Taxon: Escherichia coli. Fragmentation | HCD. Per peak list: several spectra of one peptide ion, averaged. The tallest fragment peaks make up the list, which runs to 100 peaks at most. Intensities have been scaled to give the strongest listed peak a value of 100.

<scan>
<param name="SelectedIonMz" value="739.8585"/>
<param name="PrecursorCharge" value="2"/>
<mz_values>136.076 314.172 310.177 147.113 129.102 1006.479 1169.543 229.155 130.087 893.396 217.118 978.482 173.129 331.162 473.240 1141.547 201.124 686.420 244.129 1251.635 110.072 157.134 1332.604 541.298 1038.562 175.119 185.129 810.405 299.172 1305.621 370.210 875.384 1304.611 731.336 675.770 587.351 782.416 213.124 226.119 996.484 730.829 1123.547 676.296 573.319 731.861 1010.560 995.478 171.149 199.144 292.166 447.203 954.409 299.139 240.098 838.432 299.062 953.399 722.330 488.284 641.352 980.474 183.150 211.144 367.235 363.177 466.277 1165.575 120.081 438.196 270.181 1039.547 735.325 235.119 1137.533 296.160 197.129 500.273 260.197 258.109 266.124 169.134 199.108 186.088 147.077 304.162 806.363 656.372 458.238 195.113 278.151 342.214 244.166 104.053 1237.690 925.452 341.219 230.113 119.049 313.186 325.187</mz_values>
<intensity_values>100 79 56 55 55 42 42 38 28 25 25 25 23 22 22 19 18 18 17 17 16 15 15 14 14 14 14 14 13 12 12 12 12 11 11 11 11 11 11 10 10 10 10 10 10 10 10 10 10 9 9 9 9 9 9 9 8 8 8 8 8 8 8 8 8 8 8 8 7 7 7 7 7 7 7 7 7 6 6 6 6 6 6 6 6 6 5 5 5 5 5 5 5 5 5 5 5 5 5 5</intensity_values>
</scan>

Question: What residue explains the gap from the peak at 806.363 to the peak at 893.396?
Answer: The match is serine (S): gap 87.033, residue mass 87.032.

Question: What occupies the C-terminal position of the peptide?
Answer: Lysine (K).

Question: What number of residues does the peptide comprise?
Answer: 12 residues in total.

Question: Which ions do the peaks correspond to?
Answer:
- y(1), 147.113
- y(2), 310.177
- y(3), 473.240
- b(6), 735.325
- b(7), 806.363
- b(8), 893.396
- b(8)++, 447.203
- b(9), 1006.479
- b(10), 1169.543
- b(11), 1332.604
- y(1)-H2O, 129.102
- y(1)-NH3, 130.087
- y(2)-H2O, 292.166
- b(8)-H2O, 875.384
- b(8)-H2O++, 438.196
- a(9), 978.482
- a(10), 1141.547
- a(11), 1304.611
- immonium M, 104.053
- immonium F, 120.081
- immonium Y, 136.076
- a(11) isotope, 1305.621

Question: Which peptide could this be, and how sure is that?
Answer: MGRFNEASIYYK
Estimated confidence: almost certain